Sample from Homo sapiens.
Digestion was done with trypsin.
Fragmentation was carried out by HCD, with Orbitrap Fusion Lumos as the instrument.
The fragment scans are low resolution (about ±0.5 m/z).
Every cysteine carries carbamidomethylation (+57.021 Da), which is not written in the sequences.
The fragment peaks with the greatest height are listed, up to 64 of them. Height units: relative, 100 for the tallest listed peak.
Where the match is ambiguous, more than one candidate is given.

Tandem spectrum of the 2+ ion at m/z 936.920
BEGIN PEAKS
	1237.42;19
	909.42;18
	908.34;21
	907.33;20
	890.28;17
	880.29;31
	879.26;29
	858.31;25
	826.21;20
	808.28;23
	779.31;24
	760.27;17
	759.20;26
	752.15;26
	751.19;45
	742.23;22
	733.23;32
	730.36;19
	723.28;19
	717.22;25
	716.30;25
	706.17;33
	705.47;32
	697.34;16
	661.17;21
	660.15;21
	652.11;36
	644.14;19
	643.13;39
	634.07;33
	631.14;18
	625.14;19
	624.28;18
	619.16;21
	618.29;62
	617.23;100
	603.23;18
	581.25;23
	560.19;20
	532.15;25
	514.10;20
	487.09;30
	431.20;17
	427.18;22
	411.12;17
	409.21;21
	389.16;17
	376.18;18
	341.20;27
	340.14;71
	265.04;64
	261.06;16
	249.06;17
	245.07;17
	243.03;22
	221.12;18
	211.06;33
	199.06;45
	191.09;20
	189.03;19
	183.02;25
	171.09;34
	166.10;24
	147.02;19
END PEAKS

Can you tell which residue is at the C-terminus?
F = phenylalanine.

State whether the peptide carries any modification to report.
No, none to report.

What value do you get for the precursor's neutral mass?
Taking the proton mass 1.00728 off the m/z and then multiplying by 2 gives 1871.825 Da.

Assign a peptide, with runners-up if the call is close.
EMEDFVQSSGENGVVVF
Posterior probability: 0.99
Could also be: none close

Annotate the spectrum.
166.10 y1; 243.03 b2-H2O; 261.06 b2; 265.04 y2; 487.09 b4-H2O; 617.23 y6-NH3; 634.07 b5-H2O or y6; 652.11 b5; 723.28 a6; 733.23 b6-H2O; 751.19 b6; 752.15 b6 13C; 879.26 b7; 890.28 y9-NH3; 907.33 y9

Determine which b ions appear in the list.
b2, b5, b6 and b7.

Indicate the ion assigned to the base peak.
What appears at m/z 617.23 is y6-NH3, namely the last 6 residues (NGVVVF), charge 1+ after loss of ammonia.

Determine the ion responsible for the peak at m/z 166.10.
m/z 166.10 represents y1, namely the last residue (F), charge 1+.